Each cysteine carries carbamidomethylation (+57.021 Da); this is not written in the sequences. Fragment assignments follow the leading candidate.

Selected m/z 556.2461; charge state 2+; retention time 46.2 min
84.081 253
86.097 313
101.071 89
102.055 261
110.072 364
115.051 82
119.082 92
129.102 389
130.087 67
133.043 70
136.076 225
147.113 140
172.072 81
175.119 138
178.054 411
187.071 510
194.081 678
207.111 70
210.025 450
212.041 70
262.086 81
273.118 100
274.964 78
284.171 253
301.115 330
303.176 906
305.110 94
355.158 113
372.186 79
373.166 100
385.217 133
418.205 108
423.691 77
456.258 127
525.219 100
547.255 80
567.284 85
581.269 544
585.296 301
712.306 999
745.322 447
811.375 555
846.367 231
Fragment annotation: 175.119 is y1, 303.176 is y2, 418.205 is y3, 581.269 is y4, 712.306 is y5, 811.375 is y6, 115.051 is b2, 172.072 is b3, 301.115 is b4, 273.118 is a4, 101.071 is immonium Q, 102.055 is immonium E, 136.076 is immonium Y
Likeliest peptide: GGGEVMYDQR
Match confidence: 99%
Other possibilities: none close
Monoisotopic mass: 1110.4764 Da | Cleavages seen: 8 of 9 | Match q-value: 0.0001 | Precursor neutral mass: 1110.478 Da

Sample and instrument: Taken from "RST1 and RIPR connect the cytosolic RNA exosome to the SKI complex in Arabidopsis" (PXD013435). Sample organism: Arabidopsis thaliana. Flower buds lysed in Tris/NaCl/Triton buffer; anti-GFP (or anti-HA control) magnetic microbead IP on MACS columns; on-bead elution, trypsin digestion; nanoLC-MS/MS on EASY-nLC 1000 with Q Exactive Plus. Recorded for this sample: strain: Col-0; material: flower buds. The sample was digested using trypsin.